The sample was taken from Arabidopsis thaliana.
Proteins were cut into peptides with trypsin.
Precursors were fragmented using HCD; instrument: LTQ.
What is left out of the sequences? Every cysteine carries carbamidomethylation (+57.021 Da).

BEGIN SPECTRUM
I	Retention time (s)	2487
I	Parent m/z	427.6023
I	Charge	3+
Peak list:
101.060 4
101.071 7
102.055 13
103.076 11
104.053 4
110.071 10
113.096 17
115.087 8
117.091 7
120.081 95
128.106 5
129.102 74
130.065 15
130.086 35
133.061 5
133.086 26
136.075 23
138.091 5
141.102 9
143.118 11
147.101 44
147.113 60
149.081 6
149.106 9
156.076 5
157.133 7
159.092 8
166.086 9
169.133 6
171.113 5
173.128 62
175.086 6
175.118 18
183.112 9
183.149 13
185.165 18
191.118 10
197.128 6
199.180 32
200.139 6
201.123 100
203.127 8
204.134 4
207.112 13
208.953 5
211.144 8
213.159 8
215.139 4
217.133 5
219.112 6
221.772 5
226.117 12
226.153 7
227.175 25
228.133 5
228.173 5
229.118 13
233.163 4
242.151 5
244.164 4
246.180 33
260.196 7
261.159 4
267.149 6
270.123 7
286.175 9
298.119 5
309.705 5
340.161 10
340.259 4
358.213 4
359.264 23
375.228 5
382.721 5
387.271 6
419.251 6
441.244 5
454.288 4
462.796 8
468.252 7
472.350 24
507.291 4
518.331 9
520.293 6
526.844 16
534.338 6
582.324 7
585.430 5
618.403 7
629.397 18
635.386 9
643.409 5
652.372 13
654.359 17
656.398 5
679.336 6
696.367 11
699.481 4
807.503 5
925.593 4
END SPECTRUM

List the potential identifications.
DLKPQNLLLVK
Confidence: 0.99
Alternatives: none in contention

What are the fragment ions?
- imm Q, 101.07
- y1-H2O, 129.10
- y1-NH3, 130.09
- y1, 147.11
- a2, 201.12
- b2, 229.12
- y2, 246.18
- int(PQN), 340.16
- int(LLL), 340.26
- y3, 359.26
- y8-NH3 2+, 454.29
- y8 2+, 462.80
- int(KPQN), 468.25
- y4, 472.35
- y9-NH3 2+, 518.33
- y9 2+, 526.84
- b5, 582.32
- y5, 585.43
- b6-NH3, 679.34
- b6, 696.37
- y6, 699.48

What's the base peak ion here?
The m/z 201.123 peak is a2, meaning the first 2 residues (DL), charge 1+, minus CO.

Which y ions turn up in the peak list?
y1, y2, y3, y4, y5, y6, y8 and y9.